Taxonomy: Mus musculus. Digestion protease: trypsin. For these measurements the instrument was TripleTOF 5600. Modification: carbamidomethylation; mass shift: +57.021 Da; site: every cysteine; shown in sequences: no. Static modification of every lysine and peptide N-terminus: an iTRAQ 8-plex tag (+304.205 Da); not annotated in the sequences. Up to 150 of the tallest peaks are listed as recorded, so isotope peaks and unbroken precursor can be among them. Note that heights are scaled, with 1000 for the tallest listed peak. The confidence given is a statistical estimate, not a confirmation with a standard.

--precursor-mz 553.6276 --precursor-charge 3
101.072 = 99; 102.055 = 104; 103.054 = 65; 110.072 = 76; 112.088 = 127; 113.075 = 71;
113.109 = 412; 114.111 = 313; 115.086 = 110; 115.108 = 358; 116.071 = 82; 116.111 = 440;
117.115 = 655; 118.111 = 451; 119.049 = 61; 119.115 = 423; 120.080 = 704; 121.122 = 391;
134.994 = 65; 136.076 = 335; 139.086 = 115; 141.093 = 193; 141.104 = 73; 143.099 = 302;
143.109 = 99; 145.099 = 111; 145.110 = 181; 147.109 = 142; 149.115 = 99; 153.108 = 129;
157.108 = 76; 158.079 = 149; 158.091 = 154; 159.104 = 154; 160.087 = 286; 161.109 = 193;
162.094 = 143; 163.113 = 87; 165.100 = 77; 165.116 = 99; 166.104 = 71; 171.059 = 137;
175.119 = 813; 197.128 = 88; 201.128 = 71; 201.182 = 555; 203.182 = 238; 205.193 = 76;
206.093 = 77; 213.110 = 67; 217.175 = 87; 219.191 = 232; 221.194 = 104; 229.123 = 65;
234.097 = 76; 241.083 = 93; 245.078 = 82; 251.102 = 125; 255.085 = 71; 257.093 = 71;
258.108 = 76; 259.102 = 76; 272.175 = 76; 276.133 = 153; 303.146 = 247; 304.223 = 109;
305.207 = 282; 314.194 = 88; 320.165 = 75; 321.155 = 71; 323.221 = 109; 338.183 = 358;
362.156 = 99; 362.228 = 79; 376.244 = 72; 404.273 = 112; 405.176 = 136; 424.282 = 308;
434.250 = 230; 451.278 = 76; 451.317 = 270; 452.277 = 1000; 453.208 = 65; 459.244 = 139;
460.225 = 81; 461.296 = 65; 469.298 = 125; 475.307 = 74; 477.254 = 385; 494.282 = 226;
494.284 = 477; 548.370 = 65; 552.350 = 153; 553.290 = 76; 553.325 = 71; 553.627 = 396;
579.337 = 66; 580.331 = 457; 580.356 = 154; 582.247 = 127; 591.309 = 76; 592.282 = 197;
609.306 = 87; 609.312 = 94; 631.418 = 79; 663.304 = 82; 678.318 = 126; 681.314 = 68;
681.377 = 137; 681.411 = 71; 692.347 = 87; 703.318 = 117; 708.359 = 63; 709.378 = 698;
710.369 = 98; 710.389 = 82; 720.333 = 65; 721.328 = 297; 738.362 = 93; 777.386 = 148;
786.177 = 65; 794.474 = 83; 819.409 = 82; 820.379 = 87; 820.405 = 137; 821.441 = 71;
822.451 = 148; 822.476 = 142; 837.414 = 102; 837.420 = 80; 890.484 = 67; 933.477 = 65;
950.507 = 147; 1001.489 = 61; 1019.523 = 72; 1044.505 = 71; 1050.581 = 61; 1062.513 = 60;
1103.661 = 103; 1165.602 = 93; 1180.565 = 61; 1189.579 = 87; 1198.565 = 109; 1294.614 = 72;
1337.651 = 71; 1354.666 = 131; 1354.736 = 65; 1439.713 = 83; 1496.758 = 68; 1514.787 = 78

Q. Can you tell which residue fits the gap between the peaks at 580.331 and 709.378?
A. A difference of 129.047 is observed; it matches glutamate (E), residue mass 129.043.

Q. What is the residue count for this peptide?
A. The peptide is 10 residues long.

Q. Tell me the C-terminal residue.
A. Arginine, i.e. R.

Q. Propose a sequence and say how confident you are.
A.
* FQELVEDYRR, 0.99

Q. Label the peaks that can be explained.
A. imm Q (101.072), imm E (102.055), imm R-NH3 (112.088), reporter ion (113.109), reporter ion (114.111), reporter ion (115.108), reporter ion (116.111), reporter ion (117.115), reporter ion (118.111), reporter ion (119.115), reporter ion (121.122), imm Y (136.076), y1-H2O (157.108), y1-NH3 (158.091), y1 (175.119), y2-NH3 (314.194), a1 (424.282), b1 (452.277), y3-NH3 (477.254), y3 (494.284), b2 (580.331), y4-H2O (591.309), y4-NH3 (592.282), y4 (609.312), a3 (681.377), b3-NH3 (692.347), b3 (709.378), y5-H2O (720.333), y5-NH3 (721.328), y5 (738.362), a4 (794.474), y6-H2O (819.409), y6-NH3 (820.405), b4 (822.476), y6 (837.420), y7-NH3 (933.477), y7 (950.507), b6 (1050.581), y8-NH3 (1062.513), b7 (1165.602), y9-H2O (1189.579)

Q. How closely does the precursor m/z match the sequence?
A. Using the theoretical m/z of 553.6316, one obtains an error of -7.3 ppm.

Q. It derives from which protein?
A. Histone acetyltransferase type B catalytic subunit (Hat1, Q8BY71), residues 399 to 408.